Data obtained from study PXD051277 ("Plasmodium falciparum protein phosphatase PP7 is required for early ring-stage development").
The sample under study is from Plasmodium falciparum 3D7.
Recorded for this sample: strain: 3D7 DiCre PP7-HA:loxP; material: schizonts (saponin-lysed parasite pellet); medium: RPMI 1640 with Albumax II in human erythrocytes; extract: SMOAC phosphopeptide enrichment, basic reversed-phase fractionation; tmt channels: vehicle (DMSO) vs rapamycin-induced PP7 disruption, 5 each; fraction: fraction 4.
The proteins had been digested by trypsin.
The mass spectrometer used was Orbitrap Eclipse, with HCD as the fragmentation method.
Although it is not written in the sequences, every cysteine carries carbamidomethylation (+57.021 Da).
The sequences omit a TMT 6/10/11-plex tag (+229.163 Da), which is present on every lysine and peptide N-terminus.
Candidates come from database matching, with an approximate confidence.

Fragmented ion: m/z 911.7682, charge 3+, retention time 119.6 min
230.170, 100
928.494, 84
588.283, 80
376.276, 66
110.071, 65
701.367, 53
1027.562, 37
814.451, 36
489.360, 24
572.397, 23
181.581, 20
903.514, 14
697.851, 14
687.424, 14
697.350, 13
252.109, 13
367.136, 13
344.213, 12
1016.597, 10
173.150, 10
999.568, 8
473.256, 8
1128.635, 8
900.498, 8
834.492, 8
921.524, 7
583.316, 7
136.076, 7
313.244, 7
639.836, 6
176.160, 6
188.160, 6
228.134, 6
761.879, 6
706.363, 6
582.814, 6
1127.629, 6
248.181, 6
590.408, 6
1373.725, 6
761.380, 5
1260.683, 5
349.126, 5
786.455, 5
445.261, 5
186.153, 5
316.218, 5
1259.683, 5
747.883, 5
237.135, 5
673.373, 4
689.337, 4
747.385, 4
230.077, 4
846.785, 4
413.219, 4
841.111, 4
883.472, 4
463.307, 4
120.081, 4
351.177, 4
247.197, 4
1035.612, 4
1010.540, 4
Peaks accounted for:
230.170	intact tag
928.494	b6
588.283	b3
376.276	y1
110.071	imm(H)
701.367	b4
1027.562	b7
814.451	b5
489.360	y2
572.397	y3-H3PO4
697.851	b10++ iso1
687.424	y4-H3PO4
697.350	b10++
252.109	internal HN
367.136	internal HND
344.213	b1
999.568	a7
473.256	b2
900.498	a6
834.492	y5-H3PO4
583.316	b8++ iso1
639.836	b9++
228.134	internal LN
761.879	b11++ iso1
582.814	b8++
761.380	b11++
786.455	a5
445.261	a2
316.218	a1
237.135	internal VH
673.373	a4
230.077	internal ND
120.081	imm(F)
351.177	internal NVH
1010.540	b7-NH3
Candidate: NEDILNVHNDQLS[Phospho]FDT[Phospho]IK
Confidence: secure, 99%
Mods: phosphorylation on S13 and phosphorylation on T16
Molecular formula: C107[13C]8H185N27[15N]2O43P2
Calculated monoisotopic mass: 2732.2865 Da
Mass error: -1.4 ppm
Share of listed intensity explained: 80%
Bonds covered: 13 of 17
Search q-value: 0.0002
Protein's organism: Plasmodium falciparum